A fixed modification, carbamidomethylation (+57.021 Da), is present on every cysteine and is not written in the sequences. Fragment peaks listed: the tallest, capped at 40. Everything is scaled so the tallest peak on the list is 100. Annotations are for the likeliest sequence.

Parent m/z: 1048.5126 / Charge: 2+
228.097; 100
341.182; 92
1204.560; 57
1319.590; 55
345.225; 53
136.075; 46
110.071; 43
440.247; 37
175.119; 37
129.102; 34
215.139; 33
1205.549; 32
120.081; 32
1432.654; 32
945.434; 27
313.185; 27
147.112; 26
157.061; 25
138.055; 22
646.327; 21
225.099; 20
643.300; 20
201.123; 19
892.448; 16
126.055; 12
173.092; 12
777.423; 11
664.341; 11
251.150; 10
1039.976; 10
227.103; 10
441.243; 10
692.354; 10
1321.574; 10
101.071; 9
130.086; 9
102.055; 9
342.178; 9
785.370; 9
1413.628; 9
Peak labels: {"imm. E": 102.055, "imm. H": 110.071, "b1": 157.061, "y1": 175.119, "SH internal": 225.099, "b2": 228.097, "HL internal": 251.150, "a3": 313.185, "b3": 341.182, "y3": 345.225, "b4": 440.247, "b6-H2O": 646.327, "b6": 664.341, "b7": 777.423, "y14²⁺": 785.370, "b8": 892.448, "y8": 945.434, "y11": 1204.560, "y12": 1319.590, "y13": 1432.654}
Putative peptide: (+42.01)-NALVSHLDGTTPVCEDIGR, probability 99%
Modified residues: acetylation on the N-terminus
Elemental formula: C87H142N26O32S
Calculated monoisotopic mass: 2095.0004 Da
Bond coverage: 11 of 18
Protein's organism: Homo sapiens
Observed mass: 2095.011 Da

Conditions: The sample is from Homo sapiens. Conditions of this sample: run type: fraction series; material: post-mortem brain tissue; clinical group: dementia; fraction: ERLIC fraction 12. The digest was prepared with trypsin. Fragmentation mode: HCD.